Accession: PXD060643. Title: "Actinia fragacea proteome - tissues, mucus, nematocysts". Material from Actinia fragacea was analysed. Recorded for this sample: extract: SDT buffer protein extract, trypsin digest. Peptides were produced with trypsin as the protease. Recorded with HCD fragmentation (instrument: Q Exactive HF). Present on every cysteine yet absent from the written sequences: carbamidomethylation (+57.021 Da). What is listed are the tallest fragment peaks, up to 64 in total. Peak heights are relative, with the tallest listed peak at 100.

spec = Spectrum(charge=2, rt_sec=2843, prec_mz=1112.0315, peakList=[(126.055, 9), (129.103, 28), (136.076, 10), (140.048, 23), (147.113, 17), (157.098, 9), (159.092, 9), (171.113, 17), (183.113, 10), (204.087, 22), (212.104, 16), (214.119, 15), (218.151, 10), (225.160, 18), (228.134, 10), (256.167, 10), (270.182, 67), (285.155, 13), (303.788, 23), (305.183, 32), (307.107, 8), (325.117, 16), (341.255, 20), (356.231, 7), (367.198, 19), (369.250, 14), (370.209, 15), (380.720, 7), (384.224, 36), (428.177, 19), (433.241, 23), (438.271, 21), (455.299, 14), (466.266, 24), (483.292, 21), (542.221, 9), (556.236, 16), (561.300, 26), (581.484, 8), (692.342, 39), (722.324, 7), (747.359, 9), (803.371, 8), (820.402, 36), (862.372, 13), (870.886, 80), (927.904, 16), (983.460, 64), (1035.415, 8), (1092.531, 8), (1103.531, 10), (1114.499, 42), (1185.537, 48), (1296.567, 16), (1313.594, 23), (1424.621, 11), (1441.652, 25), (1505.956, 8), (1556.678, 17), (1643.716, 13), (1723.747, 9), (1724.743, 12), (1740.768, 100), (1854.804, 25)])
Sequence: IGVVNPSDQQAMYQMQQSAK [high, 99%]
Molecular formula: C93H151N27O32S2 | Calculated monoisotopic mass: 2222.0460 Da | Intensity explained: 78% | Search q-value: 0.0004 | Precursor neutral mass: 2222.048 Da | Residues whose order the peaks leave open: I1-G2
Fragment annotation:
- 1740.768: y15
- 870.886: y15++
- 270.182: b3
- 983.460: y8
- 1185.537: y10
- 1114.499: y9
- 692.342: y6
- 820.402: y7
- 305.183: y3
- 129.103: y1-H2O
- 561.300: y5
- 1854.804: y16
- 1441.652: y12
- 466.266: b5-NH3
- 1313.594: y11
- 433.241: y4
- 483.292: b5
- 341.255: a4
- 428.177: int PSDQ
- 171.113: b2
- 147.113: y1
- 1556.678: y13
- 1296.567: y11-NH3
- 927.904: y16++
- 212.104: int NP
- 556.236: int PSDQQ
- 214.119: int VN
- 370.209: int GVVN
- 455.299: a5
- 369.250: b4
- 862.372: y15-NH3++
- 1643.716: y14
- 1724.743: y15-NH3 13C
- 1424.621: y12-NH3
- 1103.531: parent-NH3++
- 256.167: int GVV
- 136.076: Imm-Y
- 218.151: y2
- 1723.747: y15-NH3
- 157.098: int GV
- 803.371: y7-NH3
- 1092.531: b11-NH3